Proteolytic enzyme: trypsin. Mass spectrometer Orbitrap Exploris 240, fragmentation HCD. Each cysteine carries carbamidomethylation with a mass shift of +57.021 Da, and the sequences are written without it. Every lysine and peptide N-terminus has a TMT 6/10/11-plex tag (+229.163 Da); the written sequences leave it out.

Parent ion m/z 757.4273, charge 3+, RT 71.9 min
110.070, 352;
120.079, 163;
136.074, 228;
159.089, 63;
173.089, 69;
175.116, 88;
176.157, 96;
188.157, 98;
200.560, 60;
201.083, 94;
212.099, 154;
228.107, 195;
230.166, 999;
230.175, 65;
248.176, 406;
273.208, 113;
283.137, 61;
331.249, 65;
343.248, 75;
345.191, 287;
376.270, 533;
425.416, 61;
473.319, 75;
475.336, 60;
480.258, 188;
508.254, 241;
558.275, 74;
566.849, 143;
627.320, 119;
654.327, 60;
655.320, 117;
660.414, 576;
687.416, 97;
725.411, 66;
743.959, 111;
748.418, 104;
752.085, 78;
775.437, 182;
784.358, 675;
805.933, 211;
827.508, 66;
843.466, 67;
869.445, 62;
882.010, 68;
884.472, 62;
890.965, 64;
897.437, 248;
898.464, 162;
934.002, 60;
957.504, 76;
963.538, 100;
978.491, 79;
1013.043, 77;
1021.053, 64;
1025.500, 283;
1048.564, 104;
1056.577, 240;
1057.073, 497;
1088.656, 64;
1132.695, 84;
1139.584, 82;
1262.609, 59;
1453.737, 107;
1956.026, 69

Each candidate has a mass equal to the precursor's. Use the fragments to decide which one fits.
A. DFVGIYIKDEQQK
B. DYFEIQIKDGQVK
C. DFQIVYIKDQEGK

Result: B, DYFEIQIKDGQVK. How many b and y ions does each candidate match? 2 for A, 16 for B and 2 for C.

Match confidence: secure
Matched peaks: 376.270 (y1 +K); 475.336 (y2 +V); 660.414 (y4 +GQ); 775.437 (y5 +D); 1132.695 (y6 +K); 566.849 (y6 2+); 687.416 (y8 2+ +QI); 743.959 (y9 2+ +I); 882.010 (y11 2+ +FE); 963.538 (y12 2+ +Y); 345.191 (b1 +D); 508.254 (b2 +Y); 655.320 (b3 +F); 784.358 (b4 +E); 897.437 (b5 +I); 1025.500 (b6 +Q); 748.418 (b8 2+ +IK); 805.933 (b9 2+ +D); 898.464 (b11 2+ +GQ); 480.258 (a2); 627.320 (a3); 869.445 (a5); 120.079 (immonium F); 136.074 (immonium Y); 230.166 (tag ion)